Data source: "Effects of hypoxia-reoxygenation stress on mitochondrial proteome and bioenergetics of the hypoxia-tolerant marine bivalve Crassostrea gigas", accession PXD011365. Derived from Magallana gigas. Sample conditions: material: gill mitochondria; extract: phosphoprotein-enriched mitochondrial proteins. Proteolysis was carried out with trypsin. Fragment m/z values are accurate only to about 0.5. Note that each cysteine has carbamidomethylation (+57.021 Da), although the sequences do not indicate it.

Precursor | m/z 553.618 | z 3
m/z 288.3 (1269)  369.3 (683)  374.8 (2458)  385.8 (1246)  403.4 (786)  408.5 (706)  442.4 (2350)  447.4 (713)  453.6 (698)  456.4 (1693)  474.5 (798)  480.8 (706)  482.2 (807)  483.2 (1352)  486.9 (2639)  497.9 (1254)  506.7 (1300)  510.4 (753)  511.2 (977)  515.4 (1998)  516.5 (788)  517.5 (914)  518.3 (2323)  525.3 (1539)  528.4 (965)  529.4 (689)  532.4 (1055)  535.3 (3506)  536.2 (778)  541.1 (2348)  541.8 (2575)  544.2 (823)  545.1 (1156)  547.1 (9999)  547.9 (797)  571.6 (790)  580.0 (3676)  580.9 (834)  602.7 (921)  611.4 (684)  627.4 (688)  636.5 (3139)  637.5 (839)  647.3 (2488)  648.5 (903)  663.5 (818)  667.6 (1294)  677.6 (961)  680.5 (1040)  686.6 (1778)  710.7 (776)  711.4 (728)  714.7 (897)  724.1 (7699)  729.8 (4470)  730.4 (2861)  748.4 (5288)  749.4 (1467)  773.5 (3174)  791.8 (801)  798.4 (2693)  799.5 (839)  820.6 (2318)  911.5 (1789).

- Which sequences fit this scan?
  ISVFHDVITEDDLR [almost certain, 99%]

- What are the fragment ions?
  288.3 is y2; 374.8 is y6^2; 456.4 is b8^2; 480.8 is y8^2; 497.9 is b9-H2O^2; 518.3 is y4; 571.6 is b10^2; 647.3 is y5; 648.5 is y5 M+1; 680.5 is y11^2; 686.6 is b12^2; 729.8 is y12^2; 748.4 is y6; 749.4 is y6 M+1; 773.5 is y13^2; 798.4 is b7; 799.5 is b7 M+1; 911.5 is b8

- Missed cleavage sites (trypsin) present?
  No missed sites.